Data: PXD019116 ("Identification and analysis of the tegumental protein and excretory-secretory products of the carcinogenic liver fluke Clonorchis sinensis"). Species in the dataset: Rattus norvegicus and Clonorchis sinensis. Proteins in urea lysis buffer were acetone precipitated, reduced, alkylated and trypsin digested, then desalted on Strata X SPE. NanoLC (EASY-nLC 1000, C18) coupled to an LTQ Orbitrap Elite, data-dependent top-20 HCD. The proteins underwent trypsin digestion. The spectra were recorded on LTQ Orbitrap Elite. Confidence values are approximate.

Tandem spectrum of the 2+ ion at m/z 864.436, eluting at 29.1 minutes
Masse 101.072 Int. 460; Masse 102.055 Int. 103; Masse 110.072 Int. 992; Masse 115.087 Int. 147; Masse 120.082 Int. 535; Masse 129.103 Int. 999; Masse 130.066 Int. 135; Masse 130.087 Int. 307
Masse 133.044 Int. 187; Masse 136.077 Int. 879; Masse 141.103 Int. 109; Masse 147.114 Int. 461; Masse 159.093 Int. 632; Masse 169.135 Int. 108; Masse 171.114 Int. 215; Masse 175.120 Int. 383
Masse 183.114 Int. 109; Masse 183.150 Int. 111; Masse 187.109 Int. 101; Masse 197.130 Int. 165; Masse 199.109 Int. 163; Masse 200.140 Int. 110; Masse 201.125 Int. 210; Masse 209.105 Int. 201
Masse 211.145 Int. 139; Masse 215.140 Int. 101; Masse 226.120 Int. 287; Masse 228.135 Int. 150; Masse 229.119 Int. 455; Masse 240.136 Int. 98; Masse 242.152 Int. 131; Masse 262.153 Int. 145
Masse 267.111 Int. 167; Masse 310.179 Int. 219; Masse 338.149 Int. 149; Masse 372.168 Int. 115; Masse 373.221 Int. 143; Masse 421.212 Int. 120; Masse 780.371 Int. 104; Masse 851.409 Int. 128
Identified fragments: {"immonium Q": 101.072, "immonium E": 102.055, "immonium H": 110.072, "y1-H2O": 129.103, "y1-NH3": 130.087, "immonium Y": 136.077, "y1": 147.114, "immonium W": 159.093, "a2": 201.125, "internal HA": 209.105, "b2": 229.119, "internal LQ": 242.152, "internal EH": 267.111, "y2": 310.179, "internal EHA": 338.149, "internal HAY": 372.168, "y3-NH3": 421.212, "b6": 780.371, "b7": 851.409}
Peptide candidates:
1. IDVWEHAYYLQYK | medium, 75%
Precursor neutral mass: 1726.857 Da